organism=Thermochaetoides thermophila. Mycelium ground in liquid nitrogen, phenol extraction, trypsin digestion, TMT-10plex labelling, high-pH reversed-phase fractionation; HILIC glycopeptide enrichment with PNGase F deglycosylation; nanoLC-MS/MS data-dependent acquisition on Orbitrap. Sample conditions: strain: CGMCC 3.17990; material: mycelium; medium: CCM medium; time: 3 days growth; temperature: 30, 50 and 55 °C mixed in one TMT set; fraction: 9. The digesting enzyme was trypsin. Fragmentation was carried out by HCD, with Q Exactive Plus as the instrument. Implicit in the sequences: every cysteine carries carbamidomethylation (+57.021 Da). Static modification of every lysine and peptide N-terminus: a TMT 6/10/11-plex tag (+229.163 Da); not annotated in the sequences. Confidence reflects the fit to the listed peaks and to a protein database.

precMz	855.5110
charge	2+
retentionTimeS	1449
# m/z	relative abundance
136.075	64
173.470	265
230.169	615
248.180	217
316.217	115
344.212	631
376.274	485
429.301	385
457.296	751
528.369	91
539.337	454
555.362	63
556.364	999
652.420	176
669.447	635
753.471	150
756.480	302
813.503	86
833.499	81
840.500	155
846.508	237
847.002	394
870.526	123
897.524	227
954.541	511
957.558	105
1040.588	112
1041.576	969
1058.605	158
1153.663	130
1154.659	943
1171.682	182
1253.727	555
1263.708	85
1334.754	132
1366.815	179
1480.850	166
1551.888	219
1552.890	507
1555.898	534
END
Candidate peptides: {"NIVLSGGSTLYK": 0.99}
Intensity explained: 84% | Backbone bonds with an ion: 11 of 11 | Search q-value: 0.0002 | Protein match: Actin-related protein 3 (CTHT_0004610, G0RXX3) | Residues: 337-348 | Precursor neutral mass: 1709.007 Da | Order not shown by the fragments: none
Annotated peaks: 136.075 [immonium Y], 230.169 [intact tag], 316.217 [a1], 344.212 [b1], 376.274 [y1], 429.301 [a2], 457.296 [b2], 528.369 [a3], 539.337 [y2], 556.364 [b3], 652.420 [y3], 669.447 [b4], 753.471 [y4], 756.480 [b5], 813.503 [b6], 840.500 [y5], 846.508 [p-H2O^2], 847.002 [p-NH3^2], 870.526 [b7], 897.524 [y6], 954.541 [y7], 957.558 [b8], 1040.588 [b9-H2O], 1041.576 [y8], 1058.605 [b9], 1153.663 [b10-H2O], 1154.659 [y9], 1171.682 [b10], 1253.727 [y10], 1334.754 [b11], 1366.815 [y11]